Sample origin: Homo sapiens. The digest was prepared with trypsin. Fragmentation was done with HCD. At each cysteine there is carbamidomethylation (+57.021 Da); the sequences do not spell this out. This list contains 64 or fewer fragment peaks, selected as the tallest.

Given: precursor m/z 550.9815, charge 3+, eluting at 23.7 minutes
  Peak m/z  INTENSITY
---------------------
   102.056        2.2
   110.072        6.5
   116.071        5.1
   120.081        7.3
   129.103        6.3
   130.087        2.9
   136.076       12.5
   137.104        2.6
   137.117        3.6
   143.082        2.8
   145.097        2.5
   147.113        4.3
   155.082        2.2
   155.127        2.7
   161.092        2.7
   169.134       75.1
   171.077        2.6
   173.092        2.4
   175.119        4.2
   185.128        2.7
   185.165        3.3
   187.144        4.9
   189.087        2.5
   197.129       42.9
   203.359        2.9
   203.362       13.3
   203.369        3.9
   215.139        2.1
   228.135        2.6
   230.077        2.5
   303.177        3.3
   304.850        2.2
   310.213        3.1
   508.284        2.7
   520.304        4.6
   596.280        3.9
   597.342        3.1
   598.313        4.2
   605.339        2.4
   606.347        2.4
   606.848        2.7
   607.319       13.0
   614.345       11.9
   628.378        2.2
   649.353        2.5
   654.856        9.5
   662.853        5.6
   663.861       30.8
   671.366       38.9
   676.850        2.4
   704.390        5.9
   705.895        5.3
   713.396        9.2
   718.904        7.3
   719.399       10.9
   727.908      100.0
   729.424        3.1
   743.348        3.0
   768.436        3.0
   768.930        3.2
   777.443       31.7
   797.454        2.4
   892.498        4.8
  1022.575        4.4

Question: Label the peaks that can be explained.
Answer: 727.908 -> y13^2, 169.134 -> a2, 197.129 -> b2, 671.366 -> y12^2, 777.443 -> y14^2, 614.345 -> y11^2, 719.399 -> y13-17^2, 718.904 -> y13-18^2, 129.103 -> y1-18, 662.853 -> y12-17^2, 520.304 -> y9^2, 1022.575 -> y9-17, 147.113 -> y1, 768.930 -> y14-17^2, 310.213 -> b3, 729.424 -> y6, 768.436 -> y14-18^2, 130.087 -> y1-17, 161.092 -> int. ST-28, 228.135 -> int. IN, 171.077 -> int. ST-18, 189.087 -> int. ST, 605.339 -> y11-18^2, 628.378 -> y5, 155.082 -> int. PG

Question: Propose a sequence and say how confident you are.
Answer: PVINSTPGRTPLRDK
Confidence in the match: firm

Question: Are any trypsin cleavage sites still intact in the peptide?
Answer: 2: after R9 and R13.

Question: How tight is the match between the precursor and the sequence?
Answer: Calculated m/z 550.9810 implies an error of +0.8 ppm.